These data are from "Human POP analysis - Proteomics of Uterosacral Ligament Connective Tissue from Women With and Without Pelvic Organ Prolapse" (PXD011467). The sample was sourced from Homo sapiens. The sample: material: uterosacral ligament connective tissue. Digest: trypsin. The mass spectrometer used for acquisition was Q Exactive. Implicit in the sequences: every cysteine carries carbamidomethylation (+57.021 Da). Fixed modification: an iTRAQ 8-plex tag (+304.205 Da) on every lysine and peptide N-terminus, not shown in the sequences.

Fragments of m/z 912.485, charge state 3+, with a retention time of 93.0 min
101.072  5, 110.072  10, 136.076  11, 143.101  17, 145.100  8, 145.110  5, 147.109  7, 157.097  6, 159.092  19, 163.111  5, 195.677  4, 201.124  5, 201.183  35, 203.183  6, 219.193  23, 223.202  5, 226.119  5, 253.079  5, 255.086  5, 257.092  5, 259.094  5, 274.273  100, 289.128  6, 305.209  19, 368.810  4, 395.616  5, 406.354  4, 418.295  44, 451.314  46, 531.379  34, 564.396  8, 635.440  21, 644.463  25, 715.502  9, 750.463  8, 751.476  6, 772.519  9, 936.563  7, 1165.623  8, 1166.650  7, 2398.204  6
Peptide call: LLLAGYDDFNCNVWDALK
Confidence: 99%
PTMs: only the fixed ones; Molecular formula: C111[13C]14H191N29[15N]2O35S; Matched intensity: 47%; Source protein: Guanine nucleotide-binding protein G(I)/G(S)/G(T) subunit beta-1 (GNB1, P62873); Species: Homo sapiens; Precursor neutral mass: 2734.433 Da; Order not fixed by the main ion series: Y6-D8, F9-V13
What each peak is: 451.31 -> y1; 564.40 -> y2; 635.44 -> y3; 750.46 -> y4; 936.56 -> y5; 418.30 -> b1; 531.38 -> b2; 644.46 -> b3; 715.50 -> b4; 772.52 -> b5; 1165.62 -> b8; 136.08 -> immonium Y; 159.09 -> immonium W; 305.21 -> intact tag